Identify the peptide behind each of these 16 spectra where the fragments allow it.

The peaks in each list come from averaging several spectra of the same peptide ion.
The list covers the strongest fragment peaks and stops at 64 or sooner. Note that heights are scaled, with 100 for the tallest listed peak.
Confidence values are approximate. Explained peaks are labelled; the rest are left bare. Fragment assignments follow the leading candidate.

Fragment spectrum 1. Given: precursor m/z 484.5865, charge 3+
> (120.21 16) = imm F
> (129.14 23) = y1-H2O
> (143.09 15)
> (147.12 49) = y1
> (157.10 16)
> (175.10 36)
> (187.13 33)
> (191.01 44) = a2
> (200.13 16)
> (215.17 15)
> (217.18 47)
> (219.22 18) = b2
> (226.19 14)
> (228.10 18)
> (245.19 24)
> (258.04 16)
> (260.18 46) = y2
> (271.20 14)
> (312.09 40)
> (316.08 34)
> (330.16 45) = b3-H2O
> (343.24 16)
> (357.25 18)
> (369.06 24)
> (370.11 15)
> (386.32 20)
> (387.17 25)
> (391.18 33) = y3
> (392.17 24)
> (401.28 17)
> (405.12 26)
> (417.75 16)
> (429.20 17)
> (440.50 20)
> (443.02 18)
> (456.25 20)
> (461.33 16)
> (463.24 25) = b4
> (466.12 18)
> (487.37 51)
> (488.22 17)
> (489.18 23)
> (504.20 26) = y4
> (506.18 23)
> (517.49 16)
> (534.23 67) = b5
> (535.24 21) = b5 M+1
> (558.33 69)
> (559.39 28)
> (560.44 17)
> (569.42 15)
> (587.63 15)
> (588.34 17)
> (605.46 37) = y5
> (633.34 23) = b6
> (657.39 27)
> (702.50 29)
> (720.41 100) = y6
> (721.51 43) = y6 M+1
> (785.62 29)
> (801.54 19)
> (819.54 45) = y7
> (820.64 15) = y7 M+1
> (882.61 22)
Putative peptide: AFEDAVVDTLMIK, near certain
Explained intensity: 39%
Organism: Escherichia coli

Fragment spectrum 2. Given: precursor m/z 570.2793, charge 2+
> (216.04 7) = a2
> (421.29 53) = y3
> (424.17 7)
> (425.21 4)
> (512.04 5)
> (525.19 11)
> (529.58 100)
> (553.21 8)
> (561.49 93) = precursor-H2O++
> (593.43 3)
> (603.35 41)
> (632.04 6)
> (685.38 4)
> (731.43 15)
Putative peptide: QDTNM[+15.9949]LFVR, toss-up

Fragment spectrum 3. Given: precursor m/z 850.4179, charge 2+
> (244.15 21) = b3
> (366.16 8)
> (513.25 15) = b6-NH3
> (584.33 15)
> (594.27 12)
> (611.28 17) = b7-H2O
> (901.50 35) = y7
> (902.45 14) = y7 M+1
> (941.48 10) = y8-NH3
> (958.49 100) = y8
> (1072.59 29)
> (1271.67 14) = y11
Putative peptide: AN[+0.9840]GANTVIGPLNWDEK, very likely / ANGAN[+0.9840]TVIGPLNWDEK, long shot
Too few site-determining ions to place the modification firmly.
Explained intensity: 78%
Organism: Escherichia coli

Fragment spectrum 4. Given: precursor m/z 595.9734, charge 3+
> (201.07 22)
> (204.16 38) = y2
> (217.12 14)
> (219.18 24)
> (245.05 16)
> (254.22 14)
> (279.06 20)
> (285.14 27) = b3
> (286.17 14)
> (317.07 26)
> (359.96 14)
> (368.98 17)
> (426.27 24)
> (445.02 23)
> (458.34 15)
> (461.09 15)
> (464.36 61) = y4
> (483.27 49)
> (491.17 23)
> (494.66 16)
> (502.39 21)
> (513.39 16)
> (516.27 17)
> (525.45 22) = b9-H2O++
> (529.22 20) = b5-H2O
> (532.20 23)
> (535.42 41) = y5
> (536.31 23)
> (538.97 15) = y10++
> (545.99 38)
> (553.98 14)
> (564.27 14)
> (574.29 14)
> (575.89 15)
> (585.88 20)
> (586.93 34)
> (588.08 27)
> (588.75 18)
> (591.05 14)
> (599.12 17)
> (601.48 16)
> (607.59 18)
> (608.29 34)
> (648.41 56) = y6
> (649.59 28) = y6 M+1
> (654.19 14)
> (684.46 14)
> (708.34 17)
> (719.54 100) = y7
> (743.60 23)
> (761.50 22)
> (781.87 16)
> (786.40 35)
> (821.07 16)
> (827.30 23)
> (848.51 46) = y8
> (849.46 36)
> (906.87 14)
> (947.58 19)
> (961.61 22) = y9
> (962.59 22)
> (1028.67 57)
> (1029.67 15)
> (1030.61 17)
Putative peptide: GQVFDYDLEALAFIGK, near certain
Explained intensity: 30%
Organism: Escherichia coli

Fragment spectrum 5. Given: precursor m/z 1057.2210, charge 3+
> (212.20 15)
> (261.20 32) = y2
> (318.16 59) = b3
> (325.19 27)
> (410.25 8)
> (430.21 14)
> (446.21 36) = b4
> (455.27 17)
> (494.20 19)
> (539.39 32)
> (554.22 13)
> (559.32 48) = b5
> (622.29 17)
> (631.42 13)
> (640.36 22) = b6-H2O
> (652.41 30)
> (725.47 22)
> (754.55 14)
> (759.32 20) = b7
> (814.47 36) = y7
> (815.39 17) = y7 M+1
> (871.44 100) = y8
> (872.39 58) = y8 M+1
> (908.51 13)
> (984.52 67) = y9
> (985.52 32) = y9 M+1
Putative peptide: DMAQLVTPNITLINTMTNTILGPEEVVNK, very likely
Explained intensity: 67%
Organism: Escherichia coli

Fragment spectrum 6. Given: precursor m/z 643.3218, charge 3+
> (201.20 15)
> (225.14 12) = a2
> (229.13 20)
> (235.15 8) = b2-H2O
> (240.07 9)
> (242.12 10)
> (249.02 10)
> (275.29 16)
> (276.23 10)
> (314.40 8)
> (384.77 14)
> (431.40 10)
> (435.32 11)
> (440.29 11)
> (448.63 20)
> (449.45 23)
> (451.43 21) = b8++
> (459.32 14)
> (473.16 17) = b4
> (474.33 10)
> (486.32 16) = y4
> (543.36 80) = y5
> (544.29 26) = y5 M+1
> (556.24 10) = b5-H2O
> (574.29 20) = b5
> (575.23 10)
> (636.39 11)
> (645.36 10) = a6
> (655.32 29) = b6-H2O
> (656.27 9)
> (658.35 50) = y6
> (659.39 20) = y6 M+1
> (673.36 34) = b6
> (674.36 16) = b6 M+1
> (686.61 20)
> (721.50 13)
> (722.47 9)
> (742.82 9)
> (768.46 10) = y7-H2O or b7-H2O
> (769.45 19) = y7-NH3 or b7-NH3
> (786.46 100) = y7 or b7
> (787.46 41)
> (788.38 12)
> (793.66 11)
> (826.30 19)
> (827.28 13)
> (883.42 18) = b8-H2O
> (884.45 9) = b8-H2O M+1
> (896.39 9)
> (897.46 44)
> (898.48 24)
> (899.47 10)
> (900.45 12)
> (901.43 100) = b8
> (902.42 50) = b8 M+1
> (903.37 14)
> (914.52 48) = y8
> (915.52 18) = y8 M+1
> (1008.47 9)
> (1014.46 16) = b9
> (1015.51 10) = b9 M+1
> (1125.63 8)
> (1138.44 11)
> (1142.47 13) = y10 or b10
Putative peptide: N[+0.9840]HGYTVLDIQQDGPTIR, near certain
Explained intensity: 60%
Organism: Escherichia coli

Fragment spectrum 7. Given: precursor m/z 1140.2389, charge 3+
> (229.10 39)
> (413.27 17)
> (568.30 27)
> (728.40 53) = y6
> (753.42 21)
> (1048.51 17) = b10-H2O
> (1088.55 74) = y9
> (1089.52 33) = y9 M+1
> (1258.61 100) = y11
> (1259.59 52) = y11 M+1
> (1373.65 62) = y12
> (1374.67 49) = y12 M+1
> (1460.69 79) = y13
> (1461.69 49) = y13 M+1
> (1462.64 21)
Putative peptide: GTSVYFPSQVIPMLPEVLSN[+0.9840]GLC[+57.0215]SLNPQVDR, toss-up

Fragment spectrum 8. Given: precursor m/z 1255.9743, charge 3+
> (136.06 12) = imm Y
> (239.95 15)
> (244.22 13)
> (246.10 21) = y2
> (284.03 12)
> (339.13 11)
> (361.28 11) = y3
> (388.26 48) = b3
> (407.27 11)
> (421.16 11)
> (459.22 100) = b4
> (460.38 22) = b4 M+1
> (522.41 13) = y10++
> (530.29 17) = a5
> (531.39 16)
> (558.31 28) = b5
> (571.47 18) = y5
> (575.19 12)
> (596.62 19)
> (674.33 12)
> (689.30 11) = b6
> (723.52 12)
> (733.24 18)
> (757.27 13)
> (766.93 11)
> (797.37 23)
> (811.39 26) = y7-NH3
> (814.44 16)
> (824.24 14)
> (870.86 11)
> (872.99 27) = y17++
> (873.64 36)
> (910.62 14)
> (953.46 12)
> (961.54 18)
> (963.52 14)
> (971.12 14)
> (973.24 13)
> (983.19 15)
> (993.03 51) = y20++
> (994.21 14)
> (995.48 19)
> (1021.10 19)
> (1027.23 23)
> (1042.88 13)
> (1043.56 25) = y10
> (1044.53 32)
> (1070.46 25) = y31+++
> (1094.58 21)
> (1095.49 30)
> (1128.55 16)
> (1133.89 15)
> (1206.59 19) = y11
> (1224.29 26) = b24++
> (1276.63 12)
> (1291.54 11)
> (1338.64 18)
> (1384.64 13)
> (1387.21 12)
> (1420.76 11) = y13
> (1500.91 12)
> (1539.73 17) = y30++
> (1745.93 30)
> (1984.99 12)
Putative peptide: Q[-17.0265]YIAVMPGEYQGTVYVPAAPGGITLYGTGEKPIDVK, very likely
Explained intensity: 43%
Organism: Escherichia coli

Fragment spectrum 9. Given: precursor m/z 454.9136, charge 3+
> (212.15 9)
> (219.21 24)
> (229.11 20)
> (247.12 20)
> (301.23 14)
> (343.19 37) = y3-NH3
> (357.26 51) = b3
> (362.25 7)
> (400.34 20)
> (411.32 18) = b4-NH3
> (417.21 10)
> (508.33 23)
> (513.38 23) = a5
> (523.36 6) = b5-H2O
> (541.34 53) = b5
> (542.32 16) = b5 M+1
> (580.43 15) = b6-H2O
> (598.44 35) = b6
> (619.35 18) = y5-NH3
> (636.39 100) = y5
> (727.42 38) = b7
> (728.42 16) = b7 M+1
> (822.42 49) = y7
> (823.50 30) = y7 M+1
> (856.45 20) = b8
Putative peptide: KDIALGEEFVNK, very likely
Explained intensity: 78%
Organism: Escherichia coli

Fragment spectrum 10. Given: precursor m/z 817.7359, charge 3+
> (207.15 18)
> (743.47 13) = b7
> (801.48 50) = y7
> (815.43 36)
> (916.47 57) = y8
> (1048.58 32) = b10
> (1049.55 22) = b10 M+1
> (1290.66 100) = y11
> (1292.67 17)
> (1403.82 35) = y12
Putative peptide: DRTGLEAAPHLTC[+57.0215]IDATPDELR, toss-up

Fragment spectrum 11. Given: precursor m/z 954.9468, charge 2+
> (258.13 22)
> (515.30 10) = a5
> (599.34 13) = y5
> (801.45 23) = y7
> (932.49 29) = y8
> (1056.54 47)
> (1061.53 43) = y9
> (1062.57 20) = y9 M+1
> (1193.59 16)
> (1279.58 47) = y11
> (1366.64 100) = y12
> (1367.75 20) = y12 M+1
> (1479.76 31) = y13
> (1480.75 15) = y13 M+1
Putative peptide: ATEQLSSMEMMAVDPLR, very likely
Explained intensity: 81%
Organism: Escherichia coli

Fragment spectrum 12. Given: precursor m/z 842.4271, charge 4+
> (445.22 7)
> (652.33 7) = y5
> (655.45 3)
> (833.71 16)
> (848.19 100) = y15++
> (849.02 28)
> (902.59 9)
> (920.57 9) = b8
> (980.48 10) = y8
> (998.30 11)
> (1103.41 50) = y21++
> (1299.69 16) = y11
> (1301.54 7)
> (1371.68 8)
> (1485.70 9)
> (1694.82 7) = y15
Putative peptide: FTQPFSLVNQPDAVGAPINAGDFAEQINHIR, toss-up

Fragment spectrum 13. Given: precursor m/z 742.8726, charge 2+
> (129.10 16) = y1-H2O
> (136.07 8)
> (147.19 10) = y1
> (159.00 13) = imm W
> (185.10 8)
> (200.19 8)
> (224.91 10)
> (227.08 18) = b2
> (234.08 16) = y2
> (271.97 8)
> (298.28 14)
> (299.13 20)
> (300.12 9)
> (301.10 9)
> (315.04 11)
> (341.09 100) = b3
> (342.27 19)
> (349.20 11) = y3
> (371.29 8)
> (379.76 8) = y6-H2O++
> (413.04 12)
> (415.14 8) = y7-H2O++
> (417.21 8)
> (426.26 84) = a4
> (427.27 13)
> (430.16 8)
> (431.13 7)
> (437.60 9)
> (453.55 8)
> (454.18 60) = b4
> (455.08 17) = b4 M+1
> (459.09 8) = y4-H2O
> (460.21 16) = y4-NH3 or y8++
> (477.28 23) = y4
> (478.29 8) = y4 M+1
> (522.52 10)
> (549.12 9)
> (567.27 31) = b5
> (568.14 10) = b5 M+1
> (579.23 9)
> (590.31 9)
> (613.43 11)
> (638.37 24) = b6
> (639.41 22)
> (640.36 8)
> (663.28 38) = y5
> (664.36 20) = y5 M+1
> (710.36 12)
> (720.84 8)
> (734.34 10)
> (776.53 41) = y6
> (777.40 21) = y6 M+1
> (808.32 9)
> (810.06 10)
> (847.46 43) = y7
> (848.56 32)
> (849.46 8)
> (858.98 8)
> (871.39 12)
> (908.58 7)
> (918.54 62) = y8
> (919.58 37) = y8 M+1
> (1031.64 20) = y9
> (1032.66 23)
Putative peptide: Q[-17.0265]DNLLAAIWQDSK, near certain
Explained intensity: 65%
Organism: Escherichia coli

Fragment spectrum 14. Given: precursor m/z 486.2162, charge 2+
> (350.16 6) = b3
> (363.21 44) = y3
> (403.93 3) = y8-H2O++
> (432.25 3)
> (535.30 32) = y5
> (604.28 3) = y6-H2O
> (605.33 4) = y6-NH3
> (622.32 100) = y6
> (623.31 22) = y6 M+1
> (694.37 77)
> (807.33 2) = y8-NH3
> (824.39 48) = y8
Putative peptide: FMASGDTSR, near certain
Explained intensity: 77%
Organism: Escherichia coli

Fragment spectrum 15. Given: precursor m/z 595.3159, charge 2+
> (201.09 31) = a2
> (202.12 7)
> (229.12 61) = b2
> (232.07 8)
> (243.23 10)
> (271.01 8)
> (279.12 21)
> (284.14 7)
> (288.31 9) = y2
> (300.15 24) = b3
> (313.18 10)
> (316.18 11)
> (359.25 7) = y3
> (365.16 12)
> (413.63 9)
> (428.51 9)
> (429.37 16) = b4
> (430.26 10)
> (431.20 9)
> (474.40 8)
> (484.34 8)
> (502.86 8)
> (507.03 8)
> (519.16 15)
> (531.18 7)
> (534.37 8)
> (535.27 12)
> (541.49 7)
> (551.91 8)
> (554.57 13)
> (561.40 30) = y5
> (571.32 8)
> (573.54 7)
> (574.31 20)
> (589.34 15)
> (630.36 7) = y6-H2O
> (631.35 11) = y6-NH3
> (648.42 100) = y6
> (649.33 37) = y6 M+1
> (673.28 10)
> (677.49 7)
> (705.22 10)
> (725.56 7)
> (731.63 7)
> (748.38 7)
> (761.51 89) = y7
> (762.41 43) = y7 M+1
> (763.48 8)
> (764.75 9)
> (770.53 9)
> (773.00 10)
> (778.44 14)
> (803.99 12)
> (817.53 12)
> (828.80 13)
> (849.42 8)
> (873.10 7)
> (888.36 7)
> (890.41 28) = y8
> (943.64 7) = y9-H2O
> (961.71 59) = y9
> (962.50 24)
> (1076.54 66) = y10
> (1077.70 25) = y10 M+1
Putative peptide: IDAELSMAALR, near certain
Explained intensity: 58%
Organism: Escherichia coli

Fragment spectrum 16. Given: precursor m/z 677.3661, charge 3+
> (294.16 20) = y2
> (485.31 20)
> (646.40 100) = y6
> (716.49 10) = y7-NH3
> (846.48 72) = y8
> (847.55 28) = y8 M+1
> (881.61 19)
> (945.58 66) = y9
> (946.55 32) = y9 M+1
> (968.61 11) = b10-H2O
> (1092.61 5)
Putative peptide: ENVTSIIGN[+0.9840]GVVLSPAALM[+15.9949]K, toss-up / EN[+0.9840]VTSIIGNGVVLSPAALM[+15.9949]K, long shot
Too few site-determining ions to place the modification firmly.

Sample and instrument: The sample analysed here came from Escherichia coli. Precursor fragmentation: HCD. Fragment tolerance: 0.5 m/z.